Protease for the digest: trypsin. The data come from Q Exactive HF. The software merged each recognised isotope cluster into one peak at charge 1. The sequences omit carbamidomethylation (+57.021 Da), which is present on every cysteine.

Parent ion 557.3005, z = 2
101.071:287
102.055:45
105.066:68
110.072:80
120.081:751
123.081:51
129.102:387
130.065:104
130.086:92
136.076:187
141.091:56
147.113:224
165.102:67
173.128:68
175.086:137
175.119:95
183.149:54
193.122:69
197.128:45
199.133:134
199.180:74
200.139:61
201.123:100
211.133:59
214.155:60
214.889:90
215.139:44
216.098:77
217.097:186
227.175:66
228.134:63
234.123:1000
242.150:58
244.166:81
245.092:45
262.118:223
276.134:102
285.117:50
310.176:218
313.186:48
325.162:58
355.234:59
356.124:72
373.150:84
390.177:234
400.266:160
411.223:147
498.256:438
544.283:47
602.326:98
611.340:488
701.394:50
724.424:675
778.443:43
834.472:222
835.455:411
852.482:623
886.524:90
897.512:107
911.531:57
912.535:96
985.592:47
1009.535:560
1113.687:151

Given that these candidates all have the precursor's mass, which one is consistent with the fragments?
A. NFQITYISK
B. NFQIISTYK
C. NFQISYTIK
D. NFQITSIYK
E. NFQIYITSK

NFQIISTYK, listed as B.

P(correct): 99%
Matched peaks: 147.113 -> y1+, 310.176 -> y2+, 411.223 -> y3+, 498.256 -> y4+, 611.340 -> y5+, 724.424 -> y6+, 852.482 -> y7+, 262.118 -> b2+, 390.177 -> b3+, 129.102 -> y1-H2O+, 130.086 -> y1-NH3+, 834.472 -> y7-H2O+, 835.455 -> y7-NH3+, 245.092 -> b2-NH3+, 373.150 -> b3-NH3+, 234.123 -> a2+, 173.128 -> internal IS-CO, 199.180 -> internal II-CO, 201.123 -> internal IS, 214.155 -> internal QI-CO, 227.175 -> internal II, 242.150 -> internal QI, 276.134 -> internal FQ, 355.234 -> internal QII, 101.071 -> Q immonium, 120.081 -> F immonium, 136.076 -> Y immonium